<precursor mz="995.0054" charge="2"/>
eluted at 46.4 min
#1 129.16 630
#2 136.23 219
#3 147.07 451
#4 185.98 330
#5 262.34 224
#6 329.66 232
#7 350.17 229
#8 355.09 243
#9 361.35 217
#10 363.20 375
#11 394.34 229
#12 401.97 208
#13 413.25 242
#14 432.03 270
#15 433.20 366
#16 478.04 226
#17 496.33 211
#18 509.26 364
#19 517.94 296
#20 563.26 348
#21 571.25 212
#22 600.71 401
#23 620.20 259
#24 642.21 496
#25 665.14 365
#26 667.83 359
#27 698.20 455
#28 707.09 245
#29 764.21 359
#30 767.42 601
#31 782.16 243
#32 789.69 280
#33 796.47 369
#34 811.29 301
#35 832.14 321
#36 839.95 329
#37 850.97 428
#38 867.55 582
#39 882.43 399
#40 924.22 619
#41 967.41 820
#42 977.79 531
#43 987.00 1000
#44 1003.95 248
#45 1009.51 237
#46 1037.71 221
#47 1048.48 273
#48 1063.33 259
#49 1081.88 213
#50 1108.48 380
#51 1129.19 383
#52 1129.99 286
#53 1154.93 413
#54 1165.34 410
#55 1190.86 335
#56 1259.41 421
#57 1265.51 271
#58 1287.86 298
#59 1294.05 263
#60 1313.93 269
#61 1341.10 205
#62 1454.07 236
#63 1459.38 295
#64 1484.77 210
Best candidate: RIENANILIANTGMDTDK (0.99)
Chemical formula: C82H141N25O30S
From protein: T-complex protein 1 subunit beta (cct2.S, Q8AVB7)
Location: 231-248
Organism: Xenopus laevis
Annotated peaks: 129.16 a(1) or y(1)-18 | 147.07 y(1) | 262.34 y(2) | 363.20 y(3) | 478.04 y(4) | 496.33 b(4)-17 | 698.20 b(6) | 767.42 y(7) | 811.29 b(7) | 924.22 b(8) | 1009.51 a(9) | 1037.71 b(9) | 1048.48 y(10)-17 | 1108.48 b(10)

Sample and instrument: Material from Xenopus laevis was analysed. Sample conditions: material: egg extract; extract: biotinylated H3.3 N-terminal tail peptide pull-down, streptavidin beads. The peptides come from proteins digested with trypsin. Instrument used: Orbitrap Fusion. Fragmentation used: HCD. Expect fragment mass errors of up to 0.5 m/z.